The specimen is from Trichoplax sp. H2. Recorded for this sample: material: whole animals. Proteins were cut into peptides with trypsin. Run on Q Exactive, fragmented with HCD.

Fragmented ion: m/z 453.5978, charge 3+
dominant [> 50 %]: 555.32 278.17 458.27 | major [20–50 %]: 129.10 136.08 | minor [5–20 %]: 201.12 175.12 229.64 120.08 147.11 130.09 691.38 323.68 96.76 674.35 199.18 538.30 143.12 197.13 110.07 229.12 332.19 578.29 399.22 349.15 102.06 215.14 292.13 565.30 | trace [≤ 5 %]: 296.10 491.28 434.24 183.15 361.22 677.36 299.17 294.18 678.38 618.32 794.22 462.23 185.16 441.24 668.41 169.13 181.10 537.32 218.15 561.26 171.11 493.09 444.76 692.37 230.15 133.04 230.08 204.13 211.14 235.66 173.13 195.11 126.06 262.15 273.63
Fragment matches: 175.12 = y_1 +R, 262.15 = y_2 +S, 361.22 = y_3 +V, 458.27 = y_4 +P, 229.64 = y_4(2+), 555.32 = y_5 +P, 278.17 = y_5(2+), 668.41 = y_6 +I, 230.15 = b_2 +TK, 578.29 = b_5 +YQG, 691.38 = b_6 +I, 441.24 = y_4-NH3, 537.32 = y_5-H2O, 538.30 = y_5-NH3, 561.26 = b_5-NH3, 674.35 = b_6-NH3, 143.12 = internal GI-CO, 169.13 = internal PV-CO, 171.11 = internal GI, 183.15 = internal IP-CO, 195.11 = internal PP, 197.13 = internal PV, 211.14 = internal IP, 292.13 = internal YQ, 294.18 = internal PPV, 299.17 = internal QGI, 349.15 = internal YQG, 462.23 = internal YQGI, 136.08 = Imm-Y
Call: TKYQGIIPPVSR, probability 99%
Explained intensity: 64%; Bond coverage: 8 of 11; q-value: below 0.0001; Protein match: Angiotensin-converting enzyme (TRIADDRAFT_37492, B3RUA8); Order not fixed by the main ion series: T1-K2, Y3-G5